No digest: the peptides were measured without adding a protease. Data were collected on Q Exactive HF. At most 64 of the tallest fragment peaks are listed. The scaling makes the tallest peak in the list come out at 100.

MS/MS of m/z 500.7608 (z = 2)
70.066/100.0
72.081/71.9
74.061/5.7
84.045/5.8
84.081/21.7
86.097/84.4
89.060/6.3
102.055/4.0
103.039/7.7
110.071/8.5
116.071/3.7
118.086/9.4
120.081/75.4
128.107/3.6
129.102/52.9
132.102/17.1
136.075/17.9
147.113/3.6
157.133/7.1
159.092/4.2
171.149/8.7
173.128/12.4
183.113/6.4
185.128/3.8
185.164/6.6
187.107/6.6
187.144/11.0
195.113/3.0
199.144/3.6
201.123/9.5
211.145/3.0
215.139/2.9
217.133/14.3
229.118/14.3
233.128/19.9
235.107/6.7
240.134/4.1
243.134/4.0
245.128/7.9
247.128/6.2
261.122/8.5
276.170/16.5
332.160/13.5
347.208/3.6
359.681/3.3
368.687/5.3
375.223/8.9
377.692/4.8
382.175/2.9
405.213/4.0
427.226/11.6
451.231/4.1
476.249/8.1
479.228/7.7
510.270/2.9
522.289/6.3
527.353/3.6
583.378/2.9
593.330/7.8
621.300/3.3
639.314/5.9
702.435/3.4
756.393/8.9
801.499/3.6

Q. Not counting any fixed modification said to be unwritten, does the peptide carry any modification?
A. No, there is none to report.

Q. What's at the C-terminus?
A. Valine, symbol V.

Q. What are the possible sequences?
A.
#1 FPYAFKEV	firm, 99%

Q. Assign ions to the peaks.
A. 70.066 -> imm P, 72.081 -> imm V, 84.045 -> imm E-18, 84.081 -> imm K-17, 102.055 -> imm E, 118.086 -> y1, 120.081 -> imm F, 136.075 -> imm Y, 217.133 -> a2, 229.118 -> y2-18, 233.128 -> internal-PY-28, 235.107 -> internal-YA, 245.128 -> b2, 247.128 -> y2, 261.122 -> internal-PY, 276.170 -> internal-FK, 332.160 -> internal-PYA, 347.208 -> internal-AFK, 375.223 -> y3, 382.175 -> internal-YAF, 405.213 -> internal-FKE, 427.226 -> y7^2, 451.231 -> a4, 476.249 -> internal-AFKE, 479.228 -> b4, 510.270 -> internal-YAFK, 522.289 -> y4, 593.330 -> y5, 756.393 -> y6